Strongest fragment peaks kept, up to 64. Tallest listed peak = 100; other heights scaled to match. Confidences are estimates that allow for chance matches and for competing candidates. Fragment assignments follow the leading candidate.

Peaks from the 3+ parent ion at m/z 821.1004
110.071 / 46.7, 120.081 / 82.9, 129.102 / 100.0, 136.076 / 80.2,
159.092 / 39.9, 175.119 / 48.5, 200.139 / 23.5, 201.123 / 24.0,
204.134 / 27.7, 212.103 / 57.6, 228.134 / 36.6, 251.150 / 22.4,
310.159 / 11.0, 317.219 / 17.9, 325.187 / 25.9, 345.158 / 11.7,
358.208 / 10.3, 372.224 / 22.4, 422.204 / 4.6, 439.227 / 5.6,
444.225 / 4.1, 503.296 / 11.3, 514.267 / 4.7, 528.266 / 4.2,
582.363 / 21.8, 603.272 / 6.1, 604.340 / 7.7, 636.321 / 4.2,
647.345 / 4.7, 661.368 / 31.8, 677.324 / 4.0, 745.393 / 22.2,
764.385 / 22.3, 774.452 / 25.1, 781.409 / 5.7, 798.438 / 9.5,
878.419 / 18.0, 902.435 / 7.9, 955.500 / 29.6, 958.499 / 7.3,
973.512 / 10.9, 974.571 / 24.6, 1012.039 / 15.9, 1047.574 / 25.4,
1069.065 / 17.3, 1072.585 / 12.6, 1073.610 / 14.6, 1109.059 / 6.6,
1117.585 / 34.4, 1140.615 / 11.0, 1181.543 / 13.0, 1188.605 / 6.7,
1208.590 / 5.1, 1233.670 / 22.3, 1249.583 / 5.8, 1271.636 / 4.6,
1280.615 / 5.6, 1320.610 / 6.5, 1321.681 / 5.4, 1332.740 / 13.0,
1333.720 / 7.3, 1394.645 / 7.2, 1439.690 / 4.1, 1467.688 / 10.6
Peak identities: [(204.13, "y2"), (317.22, "y3"), (503.30, "y4"), (604.34, "y5"), (661.37, "y6"), (774.45, "y7"), (974.57, "y9"), (1233.67, "y11"), (1332.74, "y12"), (955.50, "y17++"), (1012.04, "y18++"), (1069.07, "y19++"), (1117.59, "y20++"), (745.39, "y20+++"), (228.13, "b2"), (325.19, "b3"), (439.23, "b4"), (129.10, "y1-H2O"), (1109.06, "y20-NH3++"), (422.20, "b4-NH3"), (200.14, "a2"), (201.12, "internal SL"), (212.10, "internal NP"), (345.16, "internal GTW"), (136.08, "immonium Y"), (159.09, "immonium W")]
Likeliest peptide: LNPNLYDNGKVC[+57.0215]VSLLGTWIGK, probability 0.99
Modified residues: carbamidomethylation on C12
Backbone bonds with an ion: 13 of 21
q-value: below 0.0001
Taxon: Homo sapiens
Precursor neutral mass: 2460.279 Da

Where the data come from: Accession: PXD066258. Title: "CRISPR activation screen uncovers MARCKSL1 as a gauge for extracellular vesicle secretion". Sample species: Homo sapiens. The study asks how cells balance plasma membrane budding and late endosome fusion in extracellular vesicle release, following up a CRISPRa screen that identified MARCKSL1 as a regulator of CD63 surface display. These runs are gel bands from TurboID proximity biotinylation pull-downs used to find MARCKSL1 interaction partners in human cells. Digestion enzyme: trypsin. Fragmentation by HCD.